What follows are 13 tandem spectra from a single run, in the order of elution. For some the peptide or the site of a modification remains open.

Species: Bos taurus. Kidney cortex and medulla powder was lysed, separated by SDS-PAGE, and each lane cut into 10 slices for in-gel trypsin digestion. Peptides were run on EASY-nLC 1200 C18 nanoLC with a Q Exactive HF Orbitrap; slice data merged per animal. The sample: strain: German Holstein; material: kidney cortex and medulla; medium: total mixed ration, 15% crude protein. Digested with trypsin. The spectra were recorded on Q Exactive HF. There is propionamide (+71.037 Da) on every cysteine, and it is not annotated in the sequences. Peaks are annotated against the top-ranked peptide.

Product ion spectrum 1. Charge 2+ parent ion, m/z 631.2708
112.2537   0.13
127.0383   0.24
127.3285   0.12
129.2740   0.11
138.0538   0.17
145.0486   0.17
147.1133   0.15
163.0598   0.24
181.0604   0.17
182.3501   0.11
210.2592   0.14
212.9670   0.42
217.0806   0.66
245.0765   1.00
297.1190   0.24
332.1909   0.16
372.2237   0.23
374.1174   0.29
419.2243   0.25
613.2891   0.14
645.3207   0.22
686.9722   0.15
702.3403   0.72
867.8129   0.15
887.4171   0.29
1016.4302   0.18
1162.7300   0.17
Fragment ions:
147.1133  y1 +K
332.1909  y3 +GQ
419.2243  y4 +S
645.3207  y6 +PE
702.3403  y7 +G
887.4171  y9 +GQ
245.0765  b2 +DE
374.1174  b3 +E
217.0806  a2
Interpretation: DEEGQGPESGQK via the M+1 peak
Posterior probability: 0.99

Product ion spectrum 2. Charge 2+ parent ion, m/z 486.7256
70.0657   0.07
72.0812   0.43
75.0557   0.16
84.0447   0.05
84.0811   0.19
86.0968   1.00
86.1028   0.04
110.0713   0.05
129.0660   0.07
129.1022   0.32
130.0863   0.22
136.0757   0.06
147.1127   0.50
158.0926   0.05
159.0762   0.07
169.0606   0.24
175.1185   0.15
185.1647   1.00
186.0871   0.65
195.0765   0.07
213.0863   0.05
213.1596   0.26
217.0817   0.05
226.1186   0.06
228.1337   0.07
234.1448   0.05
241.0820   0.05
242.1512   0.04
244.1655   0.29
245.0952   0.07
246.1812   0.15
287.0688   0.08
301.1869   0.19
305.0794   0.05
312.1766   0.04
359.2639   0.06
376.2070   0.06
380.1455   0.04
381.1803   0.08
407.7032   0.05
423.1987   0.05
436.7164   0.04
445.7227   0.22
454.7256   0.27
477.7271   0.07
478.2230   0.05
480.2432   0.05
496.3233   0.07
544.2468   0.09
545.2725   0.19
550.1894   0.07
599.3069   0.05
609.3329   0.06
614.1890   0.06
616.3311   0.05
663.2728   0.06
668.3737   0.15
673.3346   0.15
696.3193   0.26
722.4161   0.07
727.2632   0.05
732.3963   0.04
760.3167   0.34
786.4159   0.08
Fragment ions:
147.1127  y1 +K
246.1812  y2 +V
359.2639  y3 +L
496.3233  y4 +H
668.3737  y6 +GD
305.0794  b2 +[+27.9949]-EM[+15.9949]
614.1890  b5 +GDH
727.2632  b6 +L
129.1022  y1-H2O
130.0863  y1-NH3
241.0820  b2-CH4SO
287.0688  b2-H2O
550.1894  b5-CH4SO
663.2728  b6-CH4SO
454.7256  p-CH4SO(2+)
477.7271  p-H2O(2+)
423.1987  internal GDHL
72.0812  imm V
84.0447  imm E-H2O
84.0811  imm K-NH3
86.0968  imm L/I
110.0713  imm H
Interpretation: [+27.9949]-EM[+15.9949]GDHLVK
Posterior probability: 0.85

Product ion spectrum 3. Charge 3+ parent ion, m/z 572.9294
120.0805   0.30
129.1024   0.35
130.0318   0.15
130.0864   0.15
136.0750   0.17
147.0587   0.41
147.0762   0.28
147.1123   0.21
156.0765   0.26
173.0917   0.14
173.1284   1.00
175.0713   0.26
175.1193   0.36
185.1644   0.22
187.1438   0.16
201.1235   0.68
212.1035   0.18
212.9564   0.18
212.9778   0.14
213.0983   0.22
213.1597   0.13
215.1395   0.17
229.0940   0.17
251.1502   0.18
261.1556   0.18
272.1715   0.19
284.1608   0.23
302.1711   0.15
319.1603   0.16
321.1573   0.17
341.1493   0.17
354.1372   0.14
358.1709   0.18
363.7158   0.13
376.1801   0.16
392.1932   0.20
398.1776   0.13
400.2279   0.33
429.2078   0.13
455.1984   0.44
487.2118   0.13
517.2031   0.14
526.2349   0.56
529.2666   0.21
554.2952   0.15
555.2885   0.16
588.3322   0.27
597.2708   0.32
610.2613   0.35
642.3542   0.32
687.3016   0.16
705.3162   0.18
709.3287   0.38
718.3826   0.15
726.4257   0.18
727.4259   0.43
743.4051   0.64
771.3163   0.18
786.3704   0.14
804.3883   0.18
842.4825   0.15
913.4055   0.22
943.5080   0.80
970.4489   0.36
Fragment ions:
156.0765  y1 +H
213.0983  y2 +G
398.1776  y4 +GQ
455.1984  y5 +G
526.2349  y6 +A
597.2708  y7 +A
771.3163  y8 +C
913.4055  y10 +AA
705.3162  b7
804.3883  b8 +V
354.1372  b4-H2O
517.2031  b5-H2O
687.3016  b7-H2O
786.3704  b8-H2O
136.0750  imm Y
Interpretation: EGGQYGLVAACAAGGQGH
Posterior probability: 0.99

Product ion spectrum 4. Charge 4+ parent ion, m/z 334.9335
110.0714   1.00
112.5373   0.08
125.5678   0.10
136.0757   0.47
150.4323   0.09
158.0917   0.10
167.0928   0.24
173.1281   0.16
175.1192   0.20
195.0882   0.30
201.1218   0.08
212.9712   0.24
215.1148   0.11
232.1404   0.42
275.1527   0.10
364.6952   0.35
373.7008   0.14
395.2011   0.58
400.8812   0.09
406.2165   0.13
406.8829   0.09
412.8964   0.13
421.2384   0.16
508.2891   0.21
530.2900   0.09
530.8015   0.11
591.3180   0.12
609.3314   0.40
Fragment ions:
175.1192  y1 +R
232.1404  y2 +G
395.2011  y3 +Y
508.2891  y4 +L
591.3180  y5 +T[-18.0106]
364.6952  y6(2+) +H
421.2384  y7(2+) +L
609.3314  b6
373.7008  b7(2+) +H
158.0917  y1-NH3
215.1148  y2-NH3
406.2165  b8-H2O(2+)
167.0928  internal GH-CO
173.1281  internal SL-CO
195.0882  internal GH
201.1218  internal SL
110.0714  imm H
136.0757  imm Y
Interpretation: TGHSLLHT[-18.0106]LYGR
Posterior probability: 0.50
Could also be: T[-18.0106]GHSLLHTLYGR 0.20; TGHS[-18.0106]LLHTLYGR 0.10
Positional isomers that this scan does not fully resolve.

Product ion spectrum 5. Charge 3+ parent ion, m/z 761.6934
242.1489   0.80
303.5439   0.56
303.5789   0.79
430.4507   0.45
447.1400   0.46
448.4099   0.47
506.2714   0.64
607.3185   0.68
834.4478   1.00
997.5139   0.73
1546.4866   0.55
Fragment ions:
506.2714  y4
607.3185  y5 +T
834.4478  y7 +QV
997.5139  y8 +Y
Interpretation: CPNSYVHANDIYQVTPAYR via the M+1 peak
Posterior probability: 0.55

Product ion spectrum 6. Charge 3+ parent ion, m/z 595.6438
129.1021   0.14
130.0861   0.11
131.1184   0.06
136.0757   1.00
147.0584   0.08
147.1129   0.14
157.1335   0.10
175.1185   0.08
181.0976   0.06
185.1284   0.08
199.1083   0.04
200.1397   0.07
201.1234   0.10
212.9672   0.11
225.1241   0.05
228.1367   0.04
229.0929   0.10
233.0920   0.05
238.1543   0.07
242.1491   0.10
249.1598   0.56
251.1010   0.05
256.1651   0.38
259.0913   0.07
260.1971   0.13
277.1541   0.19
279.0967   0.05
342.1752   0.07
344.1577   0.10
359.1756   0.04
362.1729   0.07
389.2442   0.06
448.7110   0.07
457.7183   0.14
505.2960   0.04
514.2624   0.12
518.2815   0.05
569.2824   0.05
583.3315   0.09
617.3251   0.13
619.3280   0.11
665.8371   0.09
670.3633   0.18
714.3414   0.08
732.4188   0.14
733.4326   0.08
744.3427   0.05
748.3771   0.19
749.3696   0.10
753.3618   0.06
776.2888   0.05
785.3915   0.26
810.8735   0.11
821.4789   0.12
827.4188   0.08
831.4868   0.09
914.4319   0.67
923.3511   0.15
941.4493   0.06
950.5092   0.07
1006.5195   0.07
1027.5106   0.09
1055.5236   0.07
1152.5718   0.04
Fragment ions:
147.1129  y1 +K
785.3915  y6
914.4319  y7 +E
457.7183  y7(2+)
1027.5106  y8 +L
514.2624  y8(2+)
129.1021  y1-H2O
130.0861  y1-NH3
448.7110  y7-H2O(2+)
Interpretation: VASAAAKSALEEFSKM[+15.9949]K via the M+1 peak
Posterior probability: 0.55

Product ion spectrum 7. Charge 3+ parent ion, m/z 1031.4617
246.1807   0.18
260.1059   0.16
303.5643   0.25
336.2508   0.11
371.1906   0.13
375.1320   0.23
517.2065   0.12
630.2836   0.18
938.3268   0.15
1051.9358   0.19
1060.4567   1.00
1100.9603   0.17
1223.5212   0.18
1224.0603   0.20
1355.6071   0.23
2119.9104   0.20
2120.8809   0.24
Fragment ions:
246.1807  y2 +VK
1355.6071  y12
2119.9104  y19
1060.4567  y19(2+)
260.1059  b2 +MQ
375.1320  b3 +D
517.2065  b5 +AA
630.2836  b6 +I
1051.9358  y19-NH3(2+)
371.1906  internal DAAI
Interpretation: MQDAAIQTIPSCGSFDGDQQDHNLSDVK via the M+1 peak
Posterior probability: 0.90

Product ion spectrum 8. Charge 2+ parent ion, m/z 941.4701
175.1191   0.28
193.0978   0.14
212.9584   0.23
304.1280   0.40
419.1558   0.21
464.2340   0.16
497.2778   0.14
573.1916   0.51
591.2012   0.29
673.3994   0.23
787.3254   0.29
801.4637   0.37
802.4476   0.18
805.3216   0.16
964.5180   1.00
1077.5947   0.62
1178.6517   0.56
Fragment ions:
175.1191  y1 +R
673.3994  y6
801.4637  y7 +Q
964.5180  y8 +Y
1077.5947  y9 +L
1178.6517  y10 +T
304.1280  b2 +[+27.9949]-FQ
419.1558  b3 +D
591.2012  b5 +GD
805.3216  b7 +LT
573.1916  b5-H2O
787.3254  b7-H2O
Interpretation: [+27.9949]-FQDGDLTLYQSNAILR
Posterior probability: 0.85

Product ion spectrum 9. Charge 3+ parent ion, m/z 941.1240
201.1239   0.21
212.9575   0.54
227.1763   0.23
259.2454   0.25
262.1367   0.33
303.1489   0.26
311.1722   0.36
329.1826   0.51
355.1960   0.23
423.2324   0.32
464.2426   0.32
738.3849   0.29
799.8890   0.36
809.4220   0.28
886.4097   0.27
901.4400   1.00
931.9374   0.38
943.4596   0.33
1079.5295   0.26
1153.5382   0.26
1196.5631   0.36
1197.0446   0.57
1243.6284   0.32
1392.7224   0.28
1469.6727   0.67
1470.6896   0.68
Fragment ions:
423.2324  y3 +FTR
738.3849  y6 +SID
901.4400  y7 +Y
1469.6727  y12
886.4097  y14(2+) +CK
1196.5631  y19(2+)
201.1239  b2 +LS
329.1826  b3 +Q
311.1722  b3-H2O
303.1489  internal CK
355.1960  internal KPE
Interpretation: LSQVTENYLCKPEDNIYSIDFTR via the M+2 peak
Posterior probability: 0.75
Could also be: LSQVTENYLCKPEDN[+0.9840]IYSIDFTR via the M+1 peak 0.10
The 1 Da shift has two readings: isotope or deamidation.

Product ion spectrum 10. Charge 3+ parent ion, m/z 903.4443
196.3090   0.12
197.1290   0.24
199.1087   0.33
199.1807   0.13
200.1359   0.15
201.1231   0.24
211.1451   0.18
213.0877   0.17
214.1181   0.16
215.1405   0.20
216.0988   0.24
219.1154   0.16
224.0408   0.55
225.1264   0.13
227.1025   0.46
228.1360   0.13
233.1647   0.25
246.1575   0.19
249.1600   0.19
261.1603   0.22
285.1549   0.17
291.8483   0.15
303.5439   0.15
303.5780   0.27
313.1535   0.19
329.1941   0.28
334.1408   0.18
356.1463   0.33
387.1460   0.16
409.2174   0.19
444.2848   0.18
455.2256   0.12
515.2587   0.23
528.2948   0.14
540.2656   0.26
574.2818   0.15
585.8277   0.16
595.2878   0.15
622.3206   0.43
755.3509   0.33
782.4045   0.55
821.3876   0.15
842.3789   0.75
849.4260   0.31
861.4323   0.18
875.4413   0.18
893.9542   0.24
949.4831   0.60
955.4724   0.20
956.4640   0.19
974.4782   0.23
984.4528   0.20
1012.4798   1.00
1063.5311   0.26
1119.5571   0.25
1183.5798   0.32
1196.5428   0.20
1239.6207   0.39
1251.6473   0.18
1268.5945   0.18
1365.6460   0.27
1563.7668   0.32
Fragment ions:
246.1575  y2 +AR
409.2174  y3 +Y
540.2656  y4 +M
755.3509  y6 +NT
842.3789  y7 +S
955.4724  y8 +L
1012.4798  y9 +G
1239.6207  y12 +GGL
201.1231  b2 +SL
949.4831  b9
984.4528  y18-NH3(2+)
228.1360  internal GGL
285.1549  internal GGLG
356.1463  internal PEE
Interpretation: SLGLFGM[+15.9949]QVPEEYGGLGLSNTMYAR via the M+2 peak
Posterior probability: 0.90

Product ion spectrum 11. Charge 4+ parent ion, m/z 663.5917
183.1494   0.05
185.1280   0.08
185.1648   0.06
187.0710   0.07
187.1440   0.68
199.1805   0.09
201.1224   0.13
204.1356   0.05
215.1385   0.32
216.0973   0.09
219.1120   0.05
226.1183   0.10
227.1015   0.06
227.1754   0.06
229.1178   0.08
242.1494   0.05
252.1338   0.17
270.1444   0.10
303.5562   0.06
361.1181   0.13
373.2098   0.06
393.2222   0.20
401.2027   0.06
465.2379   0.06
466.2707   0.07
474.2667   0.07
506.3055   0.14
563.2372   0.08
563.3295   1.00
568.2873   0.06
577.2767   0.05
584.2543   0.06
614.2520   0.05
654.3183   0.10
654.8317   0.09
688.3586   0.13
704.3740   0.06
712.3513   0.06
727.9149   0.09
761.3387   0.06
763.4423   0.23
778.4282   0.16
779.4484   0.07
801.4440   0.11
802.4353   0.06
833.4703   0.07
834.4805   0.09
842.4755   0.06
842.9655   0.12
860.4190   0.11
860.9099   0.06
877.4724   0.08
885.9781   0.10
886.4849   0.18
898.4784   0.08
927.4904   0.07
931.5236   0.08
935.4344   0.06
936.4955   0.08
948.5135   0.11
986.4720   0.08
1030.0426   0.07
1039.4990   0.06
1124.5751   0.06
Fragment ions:
393.2222  y3 +AFR
506.3055  y4 +L
563.3295  y5 +G
763.4423  y7 +TV
834.4805  y8 +A
931.5236  y9 +P
466.2707  y9(2+)
727.9149  y14(2+)
778.4282  y15(2+) +T
842.4755  y16(2+) +Q
885.9781  y17(2+) +S
936.4955  y18(2+) +T
215.1385  b2 +TL
401.2027  b4 +GE
860.4190  b16(2+)
833.4703  y16-H2O(2+)
877.4724  y17-NH3(2+)
927.4904  y18-H2O(2+)
1030.0426  y20-NH3(2+)
614.2520  b6-H2O
761.3387  b7-H2O
935.4344  b18-H2O(2+)
986.4720  b19-NH3(2+)
187.1440  a2
373.2098  a4
185.1280  internal LA
187.0710  internal GE
201.1224  internal TV
216.0973  internal SQ
219.1120  internal AF
226.1183  internal PQ
242.1494  internal GLA
252.1338  internal PAT-H2O
270.1444  internal PAT
361.1181  internal GEC
886.4849  y17(2+) 13C
Interpretation: TLGECGFTSQTARPQAPATVGLAFR via the M+1 peak
Posterior probability: 0.99

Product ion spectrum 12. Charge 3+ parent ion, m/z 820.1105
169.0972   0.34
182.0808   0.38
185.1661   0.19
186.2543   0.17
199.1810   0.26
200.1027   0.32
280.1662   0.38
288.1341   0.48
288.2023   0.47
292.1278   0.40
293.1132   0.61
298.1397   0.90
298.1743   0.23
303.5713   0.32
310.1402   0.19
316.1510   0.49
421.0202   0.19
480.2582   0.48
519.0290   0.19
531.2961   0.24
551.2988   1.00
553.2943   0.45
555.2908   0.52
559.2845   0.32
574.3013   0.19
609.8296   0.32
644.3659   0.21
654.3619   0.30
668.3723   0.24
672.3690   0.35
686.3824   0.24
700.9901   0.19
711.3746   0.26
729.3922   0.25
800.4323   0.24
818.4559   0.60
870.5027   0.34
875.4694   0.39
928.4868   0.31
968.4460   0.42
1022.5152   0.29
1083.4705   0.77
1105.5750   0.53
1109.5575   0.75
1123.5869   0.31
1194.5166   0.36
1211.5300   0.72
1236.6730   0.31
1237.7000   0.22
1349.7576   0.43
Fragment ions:
182.0808  y1 +Y
310.1402  y2 +Q
1109.5575  y11
169.0972  b2 +AP
551.2988  b5 +PWV
818.4559  b8 +PAV
875.4694  b9 +G
1123.5869  b11 +FT
1236.6730  b12 +L
1349.7576  b13 +L
292.1278  y2-H2O
293.1132  y2-NH3
800.4323  b8-H2O
1105.5750  b11-H2O
280.1662  internal LPS-H2O
298.1743  internal LPS
480.2582  internal PPWV
559.2845  internal PSLGGF
Interpretation: APPWVPAVGFTLLPSLGGFLGAQY
Posterior probability: 0.90

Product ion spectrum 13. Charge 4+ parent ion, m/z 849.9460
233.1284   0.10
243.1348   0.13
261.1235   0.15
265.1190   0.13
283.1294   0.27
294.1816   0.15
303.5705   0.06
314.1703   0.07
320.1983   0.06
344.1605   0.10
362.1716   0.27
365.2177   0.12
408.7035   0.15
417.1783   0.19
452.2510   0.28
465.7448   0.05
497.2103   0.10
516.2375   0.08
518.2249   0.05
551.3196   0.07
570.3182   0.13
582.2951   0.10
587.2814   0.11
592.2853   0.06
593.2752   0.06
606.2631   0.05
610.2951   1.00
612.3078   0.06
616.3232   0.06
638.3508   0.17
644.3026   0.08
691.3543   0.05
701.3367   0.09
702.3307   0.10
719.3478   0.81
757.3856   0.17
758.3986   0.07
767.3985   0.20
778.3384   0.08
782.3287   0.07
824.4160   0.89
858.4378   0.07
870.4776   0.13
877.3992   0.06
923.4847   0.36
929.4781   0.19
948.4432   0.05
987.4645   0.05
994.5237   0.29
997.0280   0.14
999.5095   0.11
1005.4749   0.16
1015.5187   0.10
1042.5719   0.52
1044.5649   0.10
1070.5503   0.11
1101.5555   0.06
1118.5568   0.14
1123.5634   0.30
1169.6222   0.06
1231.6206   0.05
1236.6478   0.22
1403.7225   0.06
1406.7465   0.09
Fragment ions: no assignments
Interpretation: not identified